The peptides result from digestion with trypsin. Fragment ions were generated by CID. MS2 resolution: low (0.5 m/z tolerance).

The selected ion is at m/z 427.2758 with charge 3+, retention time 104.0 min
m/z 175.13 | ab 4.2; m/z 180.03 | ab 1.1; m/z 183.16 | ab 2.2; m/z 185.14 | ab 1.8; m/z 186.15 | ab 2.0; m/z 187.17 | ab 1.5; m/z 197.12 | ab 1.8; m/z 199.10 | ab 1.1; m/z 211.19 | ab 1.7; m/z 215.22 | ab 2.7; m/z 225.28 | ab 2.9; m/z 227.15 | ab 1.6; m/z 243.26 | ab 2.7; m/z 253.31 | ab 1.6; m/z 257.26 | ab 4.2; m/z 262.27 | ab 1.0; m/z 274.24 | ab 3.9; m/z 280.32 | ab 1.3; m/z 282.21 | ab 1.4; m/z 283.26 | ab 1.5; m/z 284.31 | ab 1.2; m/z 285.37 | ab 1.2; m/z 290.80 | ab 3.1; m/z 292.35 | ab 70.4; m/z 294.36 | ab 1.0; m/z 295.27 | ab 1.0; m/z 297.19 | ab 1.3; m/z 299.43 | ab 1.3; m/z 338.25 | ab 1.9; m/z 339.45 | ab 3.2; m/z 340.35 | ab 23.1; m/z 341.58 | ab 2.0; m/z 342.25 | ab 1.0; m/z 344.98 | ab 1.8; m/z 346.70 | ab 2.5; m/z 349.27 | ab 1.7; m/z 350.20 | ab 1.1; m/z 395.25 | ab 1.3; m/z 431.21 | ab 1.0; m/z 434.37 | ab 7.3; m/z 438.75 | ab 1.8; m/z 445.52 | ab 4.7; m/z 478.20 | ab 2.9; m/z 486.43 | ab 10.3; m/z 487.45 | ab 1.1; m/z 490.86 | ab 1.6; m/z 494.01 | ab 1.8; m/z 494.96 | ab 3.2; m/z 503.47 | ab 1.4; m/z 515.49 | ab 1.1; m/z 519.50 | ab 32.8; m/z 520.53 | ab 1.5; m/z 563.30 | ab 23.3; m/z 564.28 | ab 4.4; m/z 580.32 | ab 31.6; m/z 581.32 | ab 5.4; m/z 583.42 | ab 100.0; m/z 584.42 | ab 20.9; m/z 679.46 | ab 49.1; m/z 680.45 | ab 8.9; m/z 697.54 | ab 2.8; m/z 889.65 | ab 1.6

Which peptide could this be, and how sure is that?
ELGLK[Carbamidomethyl]VPLVVR
Match confidence: good

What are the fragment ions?
175.13 y1, 274.24 y2, 486.43 y4, 583.42 y5, 292.35 y5++, 434.37 y7++, 519.50 y9++, 346.70 y9+++, 243.26 b2, 697.54 b6, 257.26 y2-NH3, 225.28 b2-H2O, 290.80 b5-H2O++, 679.46 b6-H2O, 340.35 b6-H2O++, 445.52 b8-H2O++, 494.96 b9-H2O++, 215.22 a2, 487.45 y4 isotope, 584.42 y5 isotope, 680.45 b6-H2O isotope